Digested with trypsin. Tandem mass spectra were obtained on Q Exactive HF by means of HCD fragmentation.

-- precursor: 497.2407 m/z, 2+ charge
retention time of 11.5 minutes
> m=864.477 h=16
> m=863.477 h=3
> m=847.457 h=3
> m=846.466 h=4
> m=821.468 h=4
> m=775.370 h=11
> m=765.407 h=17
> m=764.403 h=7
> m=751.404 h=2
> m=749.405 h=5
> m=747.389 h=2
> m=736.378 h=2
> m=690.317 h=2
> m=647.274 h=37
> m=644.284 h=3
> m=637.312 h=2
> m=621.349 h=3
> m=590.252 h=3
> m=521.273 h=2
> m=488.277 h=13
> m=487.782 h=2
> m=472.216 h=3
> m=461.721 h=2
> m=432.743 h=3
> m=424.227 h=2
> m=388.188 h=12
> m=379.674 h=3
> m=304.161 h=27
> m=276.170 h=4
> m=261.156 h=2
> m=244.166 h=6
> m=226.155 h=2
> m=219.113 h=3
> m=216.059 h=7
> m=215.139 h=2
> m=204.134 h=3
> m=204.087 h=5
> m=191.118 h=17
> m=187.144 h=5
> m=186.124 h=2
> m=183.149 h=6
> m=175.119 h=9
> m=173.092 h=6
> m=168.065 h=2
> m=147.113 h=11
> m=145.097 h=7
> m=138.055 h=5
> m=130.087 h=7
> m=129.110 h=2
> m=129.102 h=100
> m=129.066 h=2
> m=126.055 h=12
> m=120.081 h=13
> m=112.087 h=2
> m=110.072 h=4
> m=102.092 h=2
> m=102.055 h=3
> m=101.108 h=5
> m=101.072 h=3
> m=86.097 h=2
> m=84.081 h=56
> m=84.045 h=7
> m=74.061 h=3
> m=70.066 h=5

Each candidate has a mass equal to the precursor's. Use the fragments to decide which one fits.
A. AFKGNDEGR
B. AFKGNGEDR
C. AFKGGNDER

C, that is, AFKGGNDER.

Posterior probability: 99%
Peak labels: 175.119 y1 +R | 304.161 y2 +E | 590.252 y5 +GND | 647.274 y6 +G | 775.370 y7 +K | 388.188 y7++ | 461.721 y8++ +F | 219.113 b2 +AF | 690.317 b7 | 379.674 y7-NH3++ | 191.118 a2 | 84.045 imm(E-H2O) | 84.081 imm(K-NH3) | 101.108 imm(K) | 102.055 imm(E) | 112.087 imm(R-NH3) | 120.081 imm(F)
Probable co-eluting peptide: KVSRPYGGK, 2+, precursor 496.29. Ions: 147.113 y1 | 204.134 y2 | 261.156 y3 | 521.273 y5 | 764.403 y7 | 863.477 y8